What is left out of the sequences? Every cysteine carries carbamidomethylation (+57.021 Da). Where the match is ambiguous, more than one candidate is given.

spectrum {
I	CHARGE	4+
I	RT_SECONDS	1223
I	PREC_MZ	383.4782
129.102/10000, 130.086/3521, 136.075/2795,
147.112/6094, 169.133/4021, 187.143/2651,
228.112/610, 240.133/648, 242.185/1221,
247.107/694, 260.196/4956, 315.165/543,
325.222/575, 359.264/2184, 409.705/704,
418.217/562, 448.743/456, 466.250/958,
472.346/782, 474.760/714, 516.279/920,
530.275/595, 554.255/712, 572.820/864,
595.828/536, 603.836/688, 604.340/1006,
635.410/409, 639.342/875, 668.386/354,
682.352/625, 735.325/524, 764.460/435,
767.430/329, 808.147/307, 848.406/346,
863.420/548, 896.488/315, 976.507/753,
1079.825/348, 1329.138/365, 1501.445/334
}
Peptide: T[-18.0106]IKGEQKEYLVLK (85%)
Modified residues: dehydration on T1
Formula: C71H119N17O20
Monoisotopic mass: 1529.8817 Da
Precursor error: +1.3 ppm
Cleavages seen: 8 of 12
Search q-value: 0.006
Protein: RNA polymerase-binding transcription factor CarD (carD, A0R561)
Position in protein: 26-38
Order not fixed by the main ion series: T1-K3, G4-Q6
Ions assigned:
129.102 y1-H2O
130.086 y1-NH3
136.075 immonium Y
147.112 y1
169.133 a2
242.185 y2-H2O
260.196 y2
315.165 internal KGE
325.222 b3
359.264 y3
448.743 b8++
472.346 y4
530.275 b9++
603.836 y10++
604.340 y10++ iso1
635.410 y5
639.342 b6
767.430 b7
896.488 b8

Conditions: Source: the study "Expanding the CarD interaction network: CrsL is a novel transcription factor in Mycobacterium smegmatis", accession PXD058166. The sample comes from Mycolicibacterium smegmatis. FLAG pull-downs were used to find interaction partners of the essential transcription factor CarD and of ApeB in Mycobacterium smegmatis. Eluates from CarD-FLAG, ApeB-FLAG and untagged wild-type strains were analysed at exponential and stationary growth phase, one run each. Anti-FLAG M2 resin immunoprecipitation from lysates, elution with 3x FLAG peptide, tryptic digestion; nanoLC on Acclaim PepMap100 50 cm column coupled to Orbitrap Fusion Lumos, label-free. Digestion was done with trypsin. The peptide ions were fragmented by HCD; the mass spectrometer was Orbitrap Fusion Lumos.